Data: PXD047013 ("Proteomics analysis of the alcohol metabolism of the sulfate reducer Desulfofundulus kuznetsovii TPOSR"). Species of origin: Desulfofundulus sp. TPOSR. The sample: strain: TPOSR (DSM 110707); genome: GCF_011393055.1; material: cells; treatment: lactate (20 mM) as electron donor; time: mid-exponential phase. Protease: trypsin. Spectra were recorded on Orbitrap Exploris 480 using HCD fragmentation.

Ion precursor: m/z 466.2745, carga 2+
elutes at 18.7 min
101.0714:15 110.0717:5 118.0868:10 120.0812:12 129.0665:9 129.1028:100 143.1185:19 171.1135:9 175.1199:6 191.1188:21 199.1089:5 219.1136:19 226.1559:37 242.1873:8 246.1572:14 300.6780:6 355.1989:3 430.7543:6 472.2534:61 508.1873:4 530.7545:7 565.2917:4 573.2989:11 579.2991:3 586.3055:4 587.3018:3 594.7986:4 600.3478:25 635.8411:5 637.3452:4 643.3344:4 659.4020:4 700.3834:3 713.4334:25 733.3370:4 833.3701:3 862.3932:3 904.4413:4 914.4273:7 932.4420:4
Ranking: {"AFLKPEAR": "confident, 99%"}
Modified residues: none
Formula: C43H70N12O11
Precursor error: +6.2 ppm
Bonds covered: 6 of 7
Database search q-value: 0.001
Protein match: Chemotaxis protein MotA (SAMN02745219_02754, A0A1M6K0W3)
Residues: 242-249
Fragment ions:
175.1199: y1
246.1572: y2
472.2534: y4
600.3478: y5
300.6780: y5++
713.4334: y6
430.7543: y7++
219.1136: b2
191.1188: a2
355.1989: internal KPE
120.0812: F immonium